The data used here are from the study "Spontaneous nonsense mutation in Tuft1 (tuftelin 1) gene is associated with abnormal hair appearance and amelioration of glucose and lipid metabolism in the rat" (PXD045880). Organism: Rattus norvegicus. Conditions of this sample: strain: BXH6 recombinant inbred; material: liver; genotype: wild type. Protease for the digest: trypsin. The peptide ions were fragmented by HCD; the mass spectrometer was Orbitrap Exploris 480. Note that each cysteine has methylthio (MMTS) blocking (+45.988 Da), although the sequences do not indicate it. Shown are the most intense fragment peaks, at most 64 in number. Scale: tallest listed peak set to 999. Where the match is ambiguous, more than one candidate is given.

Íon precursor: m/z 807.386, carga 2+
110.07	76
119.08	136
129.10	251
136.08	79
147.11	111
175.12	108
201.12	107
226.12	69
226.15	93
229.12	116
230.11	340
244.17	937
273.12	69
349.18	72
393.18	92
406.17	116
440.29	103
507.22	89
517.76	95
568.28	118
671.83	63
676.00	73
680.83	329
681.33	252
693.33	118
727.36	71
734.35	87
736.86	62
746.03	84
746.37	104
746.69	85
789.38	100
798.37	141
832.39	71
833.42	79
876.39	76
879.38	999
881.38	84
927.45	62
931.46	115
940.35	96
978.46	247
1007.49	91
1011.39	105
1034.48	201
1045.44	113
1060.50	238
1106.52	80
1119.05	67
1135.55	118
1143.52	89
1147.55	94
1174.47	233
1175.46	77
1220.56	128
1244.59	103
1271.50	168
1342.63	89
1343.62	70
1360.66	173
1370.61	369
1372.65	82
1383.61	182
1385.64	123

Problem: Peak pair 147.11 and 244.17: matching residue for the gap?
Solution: Between the peaks lies a gap of 97.06, matching proline (P), for which the residue mass is 97.05.

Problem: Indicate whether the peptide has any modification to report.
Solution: Nope.

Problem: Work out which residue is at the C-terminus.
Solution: Lysine [K].

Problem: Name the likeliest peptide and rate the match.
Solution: VETNYDHWEPVPK
Posterior probability: 99%
Alternative assignments: nothing close

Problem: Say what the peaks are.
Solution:
147.11,y1 +K
244.17,y2 +P
440.29,y4 +PV
1007.49,y8
1385.64,y11 +TNY
693.33,y11^2+
229.12,b2 +VE
1045.44,b8
1174.47,b9 +E
1370.61,b11 +PV
129.10,y1-H2O
226.15,y2-H2O
201.12,a2
798.37,prec-H2O^2+
110.07,imm(H)
136.08,imm(Y)
Likely interfering peptide: TQYNQVPSEDFER (2+), giving y1 175.12, b2 230.11, b3 393.18, b4 507.22, b6 734.35, y7 879.38, y8 978.46, y9 1106.52, y10 1220.56